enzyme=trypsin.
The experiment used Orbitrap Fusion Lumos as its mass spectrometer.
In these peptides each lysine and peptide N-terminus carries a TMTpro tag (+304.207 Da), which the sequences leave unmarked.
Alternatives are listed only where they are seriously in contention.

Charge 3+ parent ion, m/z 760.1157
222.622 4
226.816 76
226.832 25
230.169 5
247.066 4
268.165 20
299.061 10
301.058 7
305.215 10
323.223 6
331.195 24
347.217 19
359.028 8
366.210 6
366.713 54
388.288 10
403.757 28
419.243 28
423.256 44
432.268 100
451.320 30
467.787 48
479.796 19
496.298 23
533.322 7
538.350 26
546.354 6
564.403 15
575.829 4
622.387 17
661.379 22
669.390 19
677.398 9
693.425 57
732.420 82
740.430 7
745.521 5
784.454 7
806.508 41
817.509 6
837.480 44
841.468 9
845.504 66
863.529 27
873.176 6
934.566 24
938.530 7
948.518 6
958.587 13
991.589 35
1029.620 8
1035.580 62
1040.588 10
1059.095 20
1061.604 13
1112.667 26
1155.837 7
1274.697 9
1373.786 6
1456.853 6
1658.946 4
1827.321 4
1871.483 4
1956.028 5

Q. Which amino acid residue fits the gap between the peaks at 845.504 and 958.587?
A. The residue matching the gap of 113.083 is leucine or isoleucine (L/I), residue mass 113.084.

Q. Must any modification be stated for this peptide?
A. No modification to report.

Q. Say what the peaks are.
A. 732.420 -> b4 | 845.504 -> b5 | 1035.580 -> y7 | 837.480 -> y5 | 451.320 -> y1 | 419.243 -> y5^2 | 538.350 -> y2 | 1112.667 -> b8-H2O | 661.379 -> b3 | 669.390 -> y3 | 958.587 -> b6 | 305.215 -> cleaved tag | 1029.620 -> b7 | 740.430 -> y4 | 938.530 -> y6 | 533.322 -> b2 | 817.509 -> a5

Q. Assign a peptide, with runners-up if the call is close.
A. DIQAILATIPTPAMSK
Match confidence: near certain
Not ruled out: none in contention

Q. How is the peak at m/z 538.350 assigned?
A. m/z 538.350 is y2: the last 2 residues (SK), charge 1+.